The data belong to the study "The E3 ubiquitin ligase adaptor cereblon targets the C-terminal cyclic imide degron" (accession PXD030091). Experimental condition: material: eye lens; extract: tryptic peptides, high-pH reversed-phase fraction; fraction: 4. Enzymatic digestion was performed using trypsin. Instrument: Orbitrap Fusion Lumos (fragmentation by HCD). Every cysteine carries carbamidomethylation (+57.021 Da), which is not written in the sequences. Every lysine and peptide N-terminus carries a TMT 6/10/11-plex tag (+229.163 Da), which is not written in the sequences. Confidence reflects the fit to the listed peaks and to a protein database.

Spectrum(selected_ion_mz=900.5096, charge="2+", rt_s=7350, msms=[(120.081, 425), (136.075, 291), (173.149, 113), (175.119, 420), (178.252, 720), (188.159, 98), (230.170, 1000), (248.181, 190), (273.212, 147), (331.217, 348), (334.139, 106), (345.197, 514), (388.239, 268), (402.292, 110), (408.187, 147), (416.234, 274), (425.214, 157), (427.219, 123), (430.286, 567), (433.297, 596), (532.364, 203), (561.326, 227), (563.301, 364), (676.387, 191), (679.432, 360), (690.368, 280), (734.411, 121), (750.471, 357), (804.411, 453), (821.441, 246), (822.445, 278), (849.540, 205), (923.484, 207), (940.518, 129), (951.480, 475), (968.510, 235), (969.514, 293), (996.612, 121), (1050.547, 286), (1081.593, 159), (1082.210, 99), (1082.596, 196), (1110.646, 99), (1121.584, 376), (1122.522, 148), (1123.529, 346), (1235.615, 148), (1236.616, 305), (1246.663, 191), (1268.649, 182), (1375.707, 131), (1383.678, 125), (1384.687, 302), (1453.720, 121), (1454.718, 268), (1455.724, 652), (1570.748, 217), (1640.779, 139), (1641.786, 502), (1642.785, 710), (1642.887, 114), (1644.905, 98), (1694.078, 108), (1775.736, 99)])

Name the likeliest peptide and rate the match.
TVMENFVAFVGK
Probability correct: 99%

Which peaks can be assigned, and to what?
230.170 tag ion, 433.297 y(2), 430.286 b(2), 951.480 b(6), 804.411 b(5), 120.081 immonium F, 1121.584 b(8), 679.432 y(4), 750.471 y(5), 331.217 b(1), 1050.547 b(7), 690.368 b(4), 561.326 b(3), 923.484 a(6), 849.540 y(6), 532.364 y(3), 1268.649 b(9), 996.612 y(7), 402.292 a(2), 1110.646 y(8)

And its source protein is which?
Albumin (ALB, B0JYQ0, Bos taurus), residues 569 to 580.

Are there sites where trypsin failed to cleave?
Zero.